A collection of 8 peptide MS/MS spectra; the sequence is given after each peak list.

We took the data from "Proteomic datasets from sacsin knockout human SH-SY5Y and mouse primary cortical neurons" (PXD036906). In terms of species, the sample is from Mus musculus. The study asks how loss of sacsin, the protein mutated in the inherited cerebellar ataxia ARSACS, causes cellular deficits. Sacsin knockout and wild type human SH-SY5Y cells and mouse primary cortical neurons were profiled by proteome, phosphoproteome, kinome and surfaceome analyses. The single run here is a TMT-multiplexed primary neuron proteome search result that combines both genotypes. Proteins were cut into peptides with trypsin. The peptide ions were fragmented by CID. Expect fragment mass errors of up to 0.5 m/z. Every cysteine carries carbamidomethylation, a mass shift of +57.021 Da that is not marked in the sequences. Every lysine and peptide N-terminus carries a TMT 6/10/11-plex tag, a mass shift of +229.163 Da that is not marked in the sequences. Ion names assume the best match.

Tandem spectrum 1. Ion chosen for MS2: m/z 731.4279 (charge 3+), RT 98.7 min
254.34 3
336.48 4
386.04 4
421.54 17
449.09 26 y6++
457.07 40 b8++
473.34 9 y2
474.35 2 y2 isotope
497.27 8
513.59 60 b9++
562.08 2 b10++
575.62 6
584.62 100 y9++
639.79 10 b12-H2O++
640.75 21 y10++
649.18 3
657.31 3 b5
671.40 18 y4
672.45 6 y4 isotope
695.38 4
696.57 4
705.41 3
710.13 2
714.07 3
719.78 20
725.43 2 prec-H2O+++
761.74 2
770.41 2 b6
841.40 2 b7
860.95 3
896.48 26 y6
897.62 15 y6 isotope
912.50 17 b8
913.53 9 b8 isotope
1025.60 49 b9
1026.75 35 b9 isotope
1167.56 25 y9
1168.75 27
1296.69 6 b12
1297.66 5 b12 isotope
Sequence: ALGGELAAIPSSPQPTPK (confidence 90%)
PTMs: only the fixed ones
Bond coverage: 9 of 17
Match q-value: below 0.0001
Observed mass: 2191.262 Da
Order taken from the database: A1-E5, P13-Q14, P15-T16, P17-K18

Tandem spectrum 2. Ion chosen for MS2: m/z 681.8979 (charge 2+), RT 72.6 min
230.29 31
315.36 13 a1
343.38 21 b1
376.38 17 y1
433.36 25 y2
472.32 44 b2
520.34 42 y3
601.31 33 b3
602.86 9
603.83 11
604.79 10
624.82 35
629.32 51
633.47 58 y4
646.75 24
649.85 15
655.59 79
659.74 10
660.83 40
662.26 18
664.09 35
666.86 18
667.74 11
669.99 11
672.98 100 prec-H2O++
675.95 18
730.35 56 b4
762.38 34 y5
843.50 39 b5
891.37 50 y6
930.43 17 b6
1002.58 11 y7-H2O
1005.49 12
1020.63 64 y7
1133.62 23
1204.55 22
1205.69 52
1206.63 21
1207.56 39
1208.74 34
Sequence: IEEELSGK (confidence 98%)
PTMs: only the fixed ones
Bond coverage: 7 of 7
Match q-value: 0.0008
Observed mass: 1361.781 Da
Order taken from the database: none

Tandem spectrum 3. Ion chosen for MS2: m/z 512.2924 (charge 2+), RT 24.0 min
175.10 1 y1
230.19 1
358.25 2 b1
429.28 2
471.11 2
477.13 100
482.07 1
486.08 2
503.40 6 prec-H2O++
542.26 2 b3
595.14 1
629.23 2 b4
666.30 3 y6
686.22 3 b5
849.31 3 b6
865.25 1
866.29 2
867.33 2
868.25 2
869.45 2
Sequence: QALSGYR (confidence 90%)
PTMs: only the fixed ones
Bond coverage: 5 of 6
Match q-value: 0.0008
Observed mass: 1022.570 Da
Order taken from the database: A2-L3

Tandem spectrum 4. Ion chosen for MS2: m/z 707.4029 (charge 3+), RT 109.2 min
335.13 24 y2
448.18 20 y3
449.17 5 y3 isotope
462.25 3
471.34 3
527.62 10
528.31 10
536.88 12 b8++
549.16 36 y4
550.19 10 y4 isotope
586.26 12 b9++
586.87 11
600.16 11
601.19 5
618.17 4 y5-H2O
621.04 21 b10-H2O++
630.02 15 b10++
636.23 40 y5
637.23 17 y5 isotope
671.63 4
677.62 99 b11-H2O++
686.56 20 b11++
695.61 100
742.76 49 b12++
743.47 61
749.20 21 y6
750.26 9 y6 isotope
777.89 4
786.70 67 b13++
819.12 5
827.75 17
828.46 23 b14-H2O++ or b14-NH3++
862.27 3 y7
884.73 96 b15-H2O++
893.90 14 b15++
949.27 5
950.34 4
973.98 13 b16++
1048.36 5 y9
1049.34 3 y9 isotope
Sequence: LSNQVSTIVSLLSTLCR (confidence 90%)
PTMs: only the fixed ones
Bond coverage: 9 of 16
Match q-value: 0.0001
Observed mass: 2119.187 Da
Order taken from the database: L1-I8

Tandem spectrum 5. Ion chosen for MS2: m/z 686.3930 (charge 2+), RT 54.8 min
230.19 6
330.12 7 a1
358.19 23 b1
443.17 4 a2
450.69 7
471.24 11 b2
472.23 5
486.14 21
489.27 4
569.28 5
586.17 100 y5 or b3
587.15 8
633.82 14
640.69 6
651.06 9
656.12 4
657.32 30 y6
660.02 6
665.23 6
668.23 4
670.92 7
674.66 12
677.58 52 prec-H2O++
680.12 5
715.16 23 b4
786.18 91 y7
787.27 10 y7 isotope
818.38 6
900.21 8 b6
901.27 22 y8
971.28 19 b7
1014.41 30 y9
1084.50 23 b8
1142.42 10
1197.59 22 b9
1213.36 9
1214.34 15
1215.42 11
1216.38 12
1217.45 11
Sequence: QLDEANALLR (confidence 99%)
PTMs: only the fixed ones
Bond coverage: 8 of 9
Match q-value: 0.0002
Observed mass: 1370.771 Da
Order taken from the database: A5-N6

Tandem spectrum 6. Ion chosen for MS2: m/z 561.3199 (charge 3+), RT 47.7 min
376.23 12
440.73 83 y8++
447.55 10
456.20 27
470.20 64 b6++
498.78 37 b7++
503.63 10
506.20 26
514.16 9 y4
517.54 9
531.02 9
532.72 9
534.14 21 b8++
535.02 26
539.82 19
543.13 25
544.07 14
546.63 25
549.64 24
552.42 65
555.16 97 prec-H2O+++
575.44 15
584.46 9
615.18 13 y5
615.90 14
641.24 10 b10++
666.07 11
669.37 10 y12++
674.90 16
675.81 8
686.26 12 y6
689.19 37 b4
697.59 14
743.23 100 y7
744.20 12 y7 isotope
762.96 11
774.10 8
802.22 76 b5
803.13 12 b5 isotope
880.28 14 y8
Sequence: DTENIHGATLLLR (confidence 99%)
PTMs: only the fixed ones
Bond coverage: 8 of 12
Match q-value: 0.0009
Observed mass: 1680.938 Da
Order taken from the database: T2-N4, L11-R13

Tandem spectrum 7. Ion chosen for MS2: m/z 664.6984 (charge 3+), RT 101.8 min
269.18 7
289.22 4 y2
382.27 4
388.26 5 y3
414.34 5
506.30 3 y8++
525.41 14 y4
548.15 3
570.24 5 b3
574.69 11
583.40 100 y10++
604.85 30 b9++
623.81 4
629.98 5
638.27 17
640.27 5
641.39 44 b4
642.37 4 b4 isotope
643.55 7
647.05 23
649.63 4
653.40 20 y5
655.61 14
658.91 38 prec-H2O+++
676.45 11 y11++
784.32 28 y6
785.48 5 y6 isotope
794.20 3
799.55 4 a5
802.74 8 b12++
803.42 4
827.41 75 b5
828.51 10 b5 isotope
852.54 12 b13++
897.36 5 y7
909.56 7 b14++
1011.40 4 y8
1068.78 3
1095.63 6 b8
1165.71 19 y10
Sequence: VQLAWPGNIMQHVNR (confidence 99%)
PTMs: only the fixed ones
Bond coverage: 11 of 14
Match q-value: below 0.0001
Observed mass: 1991.073 Da
Order taken from the database: V1-L3, P6-G7

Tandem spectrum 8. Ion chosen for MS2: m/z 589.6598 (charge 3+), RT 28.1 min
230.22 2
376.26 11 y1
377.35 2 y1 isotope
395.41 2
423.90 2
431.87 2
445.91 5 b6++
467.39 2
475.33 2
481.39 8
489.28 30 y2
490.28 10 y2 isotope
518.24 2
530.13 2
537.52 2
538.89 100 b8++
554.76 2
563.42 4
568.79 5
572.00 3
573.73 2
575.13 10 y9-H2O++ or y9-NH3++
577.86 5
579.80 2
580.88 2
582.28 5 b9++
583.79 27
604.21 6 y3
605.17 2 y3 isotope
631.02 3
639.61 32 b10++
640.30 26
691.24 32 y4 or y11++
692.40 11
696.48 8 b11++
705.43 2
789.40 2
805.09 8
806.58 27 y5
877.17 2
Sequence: RSQTSTADSDLK (confidence 99%)
PTMs: only the fixed ones
Bond coverage: 6 of 11
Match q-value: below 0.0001
Observed mass: 1765.958 Da
Order taken from the database: R1-T6